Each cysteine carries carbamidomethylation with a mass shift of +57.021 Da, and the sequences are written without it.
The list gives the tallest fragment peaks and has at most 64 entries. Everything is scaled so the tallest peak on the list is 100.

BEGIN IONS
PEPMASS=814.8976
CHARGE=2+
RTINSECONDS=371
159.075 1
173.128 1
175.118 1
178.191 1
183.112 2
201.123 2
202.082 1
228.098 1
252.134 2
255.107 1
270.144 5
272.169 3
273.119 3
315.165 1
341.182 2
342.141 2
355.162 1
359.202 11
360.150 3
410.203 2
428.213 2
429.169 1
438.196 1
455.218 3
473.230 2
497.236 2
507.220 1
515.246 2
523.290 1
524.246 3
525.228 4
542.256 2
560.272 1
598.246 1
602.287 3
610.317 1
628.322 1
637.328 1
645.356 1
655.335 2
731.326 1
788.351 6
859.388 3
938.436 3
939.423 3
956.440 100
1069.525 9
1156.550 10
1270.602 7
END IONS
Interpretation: LSSANSLPAGEQDSPR
Reliability: secure, 99%
Modifications: none
Chemical formula: C66H109N21O27
Monoisotopic mass: 1627.7802 Da
Mass error: +0.3 ppm
Matched intensity: 83%
Stretches of unproven order: L1-S2, S3-N5, Q12-D13
Peak annotations: 159.075 internal-SA | 173.128 a2 | 175.118 y1 | 183.112 b2-H2O | 201.123 b2 | 202.082 internal-NS | 255.107 internal-SAN-H2O | 270.144 b3-H2O | 272.169 y2 | 273.119 internal-SAN | 315.165 internal-NSL | 341.182 b4-H2O | 355.162 internal-PAGE | 359.202 y3 | 360.150 internal-SSAN | 455.218 b5-H2O | 473.230 b5 | 542.256 b6-H2O | 598.246 internal-PAGEQD | 602.287 y5 | 655.335 b7-H2O | 731.326 y6 | 788.351 y7 | 859.388 y8 | 938.436 y9-H2O | 939.423 y9-NH3 | 956.440 y9 | 1069.525 y10 | 1156.550 y11

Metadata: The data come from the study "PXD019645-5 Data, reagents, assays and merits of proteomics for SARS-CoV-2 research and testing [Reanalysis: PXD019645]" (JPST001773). The protease used was trypsin. Instrument = Orbitrap Fusion Lumos.